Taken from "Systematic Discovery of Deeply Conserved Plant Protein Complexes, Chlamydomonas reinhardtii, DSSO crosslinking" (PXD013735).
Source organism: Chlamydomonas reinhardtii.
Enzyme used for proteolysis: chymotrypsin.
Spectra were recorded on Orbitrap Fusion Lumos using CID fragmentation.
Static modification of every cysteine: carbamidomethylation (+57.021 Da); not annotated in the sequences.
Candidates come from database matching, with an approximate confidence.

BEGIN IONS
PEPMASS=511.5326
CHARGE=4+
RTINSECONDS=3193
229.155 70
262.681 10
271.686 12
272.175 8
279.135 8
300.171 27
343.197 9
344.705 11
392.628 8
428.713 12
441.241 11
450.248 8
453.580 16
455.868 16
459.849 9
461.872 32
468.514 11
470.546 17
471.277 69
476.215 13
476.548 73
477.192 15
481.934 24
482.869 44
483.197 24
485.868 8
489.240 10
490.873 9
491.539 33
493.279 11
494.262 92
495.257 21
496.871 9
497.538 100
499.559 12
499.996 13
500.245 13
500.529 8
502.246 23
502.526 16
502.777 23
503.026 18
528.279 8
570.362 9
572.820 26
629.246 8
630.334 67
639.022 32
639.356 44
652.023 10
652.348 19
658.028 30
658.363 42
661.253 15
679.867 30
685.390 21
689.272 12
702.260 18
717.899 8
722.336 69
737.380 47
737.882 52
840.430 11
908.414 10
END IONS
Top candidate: AGSKIIDVDNSVKADRELL
Match confidence: 90%
Modifications: none
Molecular formula: C87H151N25O31
Monoisotopic mass: 2042.1008 Da
From protein: Translocon Sec61/SecY plug domain-containing protein (CHLRE_03g171350v5, A8IEL6)
Species: Chlamydomonas reinhardtii
Order not shown by the fragments: S3-I6, N10-L19
Fragment matches: 572.820 = y10²⁺; 630.334 = y11²⁺; 679.867 = y12²⁺; 453.580 = y12³⁺; 737.380 = y13²⁺; 639.022 = y17³⁺; 658.028 = y18³⁺; 570.362 = b6; 685.390 = b7; 343.197 = b7²⁺; 450.248 = b9²⁺; 441.241 = b9-H2O²⁺; 639.356 = y17³⁺ M+1; 658.363 = y18³⁺ M+1; 737.882 = y13²⁺ M+1